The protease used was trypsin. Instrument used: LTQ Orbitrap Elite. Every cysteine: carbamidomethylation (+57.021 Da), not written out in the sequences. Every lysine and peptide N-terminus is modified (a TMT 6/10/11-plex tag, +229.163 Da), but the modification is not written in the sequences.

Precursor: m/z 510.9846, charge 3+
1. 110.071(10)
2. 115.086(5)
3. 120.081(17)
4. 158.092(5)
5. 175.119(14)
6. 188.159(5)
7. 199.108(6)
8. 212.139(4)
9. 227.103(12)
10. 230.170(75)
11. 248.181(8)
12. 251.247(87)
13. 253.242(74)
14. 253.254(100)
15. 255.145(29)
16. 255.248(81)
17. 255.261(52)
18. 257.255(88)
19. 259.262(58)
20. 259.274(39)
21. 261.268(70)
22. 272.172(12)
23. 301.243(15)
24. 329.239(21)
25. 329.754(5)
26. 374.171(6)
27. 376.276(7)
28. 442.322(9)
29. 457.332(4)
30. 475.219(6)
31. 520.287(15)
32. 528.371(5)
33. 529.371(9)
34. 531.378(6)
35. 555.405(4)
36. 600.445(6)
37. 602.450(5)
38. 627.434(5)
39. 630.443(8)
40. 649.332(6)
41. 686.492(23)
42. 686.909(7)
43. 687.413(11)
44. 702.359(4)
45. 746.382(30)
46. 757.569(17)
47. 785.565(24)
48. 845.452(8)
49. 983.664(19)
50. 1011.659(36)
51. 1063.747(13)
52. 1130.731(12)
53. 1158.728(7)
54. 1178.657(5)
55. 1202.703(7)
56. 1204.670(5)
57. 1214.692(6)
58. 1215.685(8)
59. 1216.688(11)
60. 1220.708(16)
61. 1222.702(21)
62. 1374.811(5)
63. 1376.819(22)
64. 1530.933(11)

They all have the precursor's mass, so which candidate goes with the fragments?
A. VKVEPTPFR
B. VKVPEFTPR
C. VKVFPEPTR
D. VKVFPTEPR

Answer: B (VKVPEFTPR).

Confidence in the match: 99%
Fragment assignments:
mz,ion
120.081,F immonium
158.092,y1-NH3
175.119,y1
230.170,intact tag
255.145,y2-NH3
272.172,y2
301.243,a1
329.239,b1
374.171,internal-PEF
475.219,internal-PEFT
520.287,y4
649.332,y5
686.492,b2
746.382,y6
757.569,a3
785.565,b3
845.452,y7
983.664,a5
1011.659,b5
1130.731,a6
1158.728,b6
1202.703,y8
1530.933,prec